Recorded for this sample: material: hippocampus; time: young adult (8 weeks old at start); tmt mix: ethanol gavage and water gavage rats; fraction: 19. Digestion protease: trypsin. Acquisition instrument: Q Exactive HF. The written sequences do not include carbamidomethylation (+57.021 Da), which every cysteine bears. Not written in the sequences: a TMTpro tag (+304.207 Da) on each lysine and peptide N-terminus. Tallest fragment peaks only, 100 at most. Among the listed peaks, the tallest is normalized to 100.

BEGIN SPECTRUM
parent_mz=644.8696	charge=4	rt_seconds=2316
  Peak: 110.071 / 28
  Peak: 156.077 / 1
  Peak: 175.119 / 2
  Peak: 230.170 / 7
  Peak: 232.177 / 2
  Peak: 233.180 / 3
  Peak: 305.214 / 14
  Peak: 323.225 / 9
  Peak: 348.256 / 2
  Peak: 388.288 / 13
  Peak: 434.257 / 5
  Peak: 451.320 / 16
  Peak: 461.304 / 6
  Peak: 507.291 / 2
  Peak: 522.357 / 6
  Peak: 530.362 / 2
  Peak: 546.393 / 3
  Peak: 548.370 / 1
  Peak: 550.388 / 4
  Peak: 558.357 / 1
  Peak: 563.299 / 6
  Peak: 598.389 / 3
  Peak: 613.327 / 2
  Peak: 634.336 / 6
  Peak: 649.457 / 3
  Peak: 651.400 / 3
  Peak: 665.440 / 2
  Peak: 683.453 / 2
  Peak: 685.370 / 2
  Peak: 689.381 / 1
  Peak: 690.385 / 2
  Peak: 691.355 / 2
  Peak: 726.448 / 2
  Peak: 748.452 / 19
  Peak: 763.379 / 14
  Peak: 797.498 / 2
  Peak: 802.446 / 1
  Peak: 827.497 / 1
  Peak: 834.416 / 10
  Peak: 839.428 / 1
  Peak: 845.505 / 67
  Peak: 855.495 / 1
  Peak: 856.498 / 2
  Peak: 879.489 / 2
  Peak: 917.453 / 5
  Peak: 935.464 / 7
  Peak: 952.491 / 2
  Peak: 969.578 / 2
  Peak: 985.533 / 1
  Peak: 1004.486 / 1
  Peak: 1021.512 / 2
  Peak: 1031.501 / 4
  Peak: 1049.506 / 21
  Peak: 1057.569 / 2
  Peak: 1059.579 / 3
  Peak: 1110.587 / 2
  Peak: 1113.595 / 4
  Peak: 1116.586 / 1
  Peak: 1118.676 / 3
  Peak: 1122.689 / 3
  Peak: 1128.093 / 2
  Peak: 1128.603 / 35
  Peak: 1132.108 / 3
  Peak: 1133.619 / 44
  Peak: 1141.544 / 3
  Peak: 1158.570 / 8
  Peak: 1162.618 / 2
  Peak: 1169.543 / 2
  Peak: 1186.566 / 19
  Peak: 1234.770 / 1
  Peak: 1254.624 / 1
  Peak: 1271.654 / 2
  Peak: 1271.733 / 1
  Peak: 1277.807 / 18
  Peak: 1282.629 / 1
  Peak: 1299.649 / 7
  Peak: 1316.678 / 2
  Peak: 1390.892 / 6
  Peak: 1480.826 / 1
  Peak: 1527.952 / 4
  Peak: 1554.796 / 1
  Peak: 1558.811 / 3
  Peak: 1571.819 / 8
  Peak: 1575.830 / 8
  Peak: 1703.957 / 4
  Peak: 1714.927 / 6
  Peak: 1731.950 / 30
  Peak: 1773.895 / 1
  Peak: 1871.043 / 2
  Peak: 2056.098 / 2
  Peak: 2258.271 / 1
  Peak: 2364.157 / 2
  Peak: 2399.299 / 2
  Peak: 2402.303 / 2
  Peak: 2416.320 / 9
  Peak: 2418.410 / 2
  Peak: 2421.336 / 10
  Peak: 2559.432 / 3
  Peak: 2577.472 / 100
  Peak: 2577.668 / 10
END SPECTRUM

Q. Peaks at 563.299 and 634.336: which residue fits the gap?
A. The gap amounts to 71.037; the matching residue is alanine (A) at residue mass 71.037.

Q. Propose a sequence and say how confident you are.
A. EEAEATNHLKPPEAK - 0.99

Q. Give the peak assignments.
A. y5 (845.505), b10 (1731.950), imm H (110.071), b7 (1049.506), y4 (748.452), b8 (1186.566), y6 (1277.807), y1 (451.320), b4 (763.379), whole tag (305.214), b5 (834.416), a8 (1158.570), b9 (1299.649), b6 (935.464), y2 (522.357), y7 (1390.892), b10-NH3 (1714.927), b2 (563.299), b3 (634.336), b6-H2O (917.453), b1 (434.257), y8 (1527.952), b7-H2O (1031.501), a10 (1703.957), int. LK (546.393), y3 (651.400), b8-NH3 (1169.543), int. HLK (683.453), a7 (1021.512), int. NHLK (797.498), a9 (1271.654), int. KP (530.362), b9-NH3 (1282.629), y5-H2O (827.497)